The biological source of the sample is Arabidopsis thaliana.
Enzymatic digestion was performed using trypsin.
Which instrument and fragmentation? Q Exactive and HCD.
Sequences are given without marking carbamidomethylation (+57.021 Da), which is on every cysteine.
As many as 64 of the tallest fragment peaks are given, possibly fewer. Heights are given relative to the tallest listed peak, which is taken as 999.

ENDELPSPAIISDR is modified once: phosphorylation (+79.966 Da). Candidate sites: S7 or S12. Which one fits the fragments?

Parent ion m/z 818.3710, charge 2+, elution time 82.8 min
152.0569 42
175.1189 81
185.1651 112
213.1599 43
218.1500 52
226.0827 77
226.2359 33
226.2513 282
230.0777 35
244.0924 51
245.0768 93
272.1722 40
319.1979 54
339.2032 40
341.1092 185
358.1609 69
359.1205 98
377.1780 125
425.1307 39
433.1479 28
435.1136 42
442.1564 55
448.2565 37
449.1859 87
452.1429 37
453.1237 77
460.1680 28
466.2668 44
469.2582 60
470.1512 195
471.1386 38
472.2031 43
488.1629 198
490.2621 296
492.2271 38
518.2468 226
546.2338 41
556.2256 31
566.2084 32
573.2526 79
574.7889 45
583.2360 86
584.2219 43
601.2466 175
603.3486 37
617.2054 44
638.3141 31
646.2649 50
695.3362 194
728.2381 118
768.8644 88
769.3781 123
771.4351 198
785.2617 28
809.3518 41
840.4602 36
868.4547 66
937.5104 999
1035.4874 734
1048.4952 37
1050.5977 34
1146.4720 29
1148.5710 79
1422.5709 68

Site assignment: S7 (ENDELPS[+79.9663]PAIISDR). Compatible with y3 at 377.1780, y4 at 490.2621 and y7 at 771.4351: S7. Not compatible: S12.

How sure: confident, 99%
Fragment matches:
  937.5104 y9-H3PO4
  1035.4874 y9
  490.2621 y4
  518.2468 y9++
  488.1629 b4
  771.4351 y7
  470.1512 b4-H2O
  341.1092 b3-H2O
  601.2466 b5
  377.1780 y3
  769.3781 precursor-H3PO4++
  359.1205 b3
  245.0768 int. DE
  583.2360 b5-H2O
  175.1189 y1
  1148.5710 y10
  573.2526 a5
  226.0827 b2-H2O
  358.1609 int. DEL
  469.2582 y9-H3PO4++
  244.0924 b2
  574.7889 y10++
  584.2219 b5-NH3
  472.2031 int. NDEL
  546.2338 int. PS[+79.9663]PAI
  471.1386 b4-NH3
  603.3486 y5
  1048.4952 b10-H3PO4
  840.4602 y8-H3PO4
  230.0777 int. ND
  1050.5977 y10-H3PO4
  1146.4720 b10
  460.1680 a4
  433.1479 int. PS[+79.9663]PA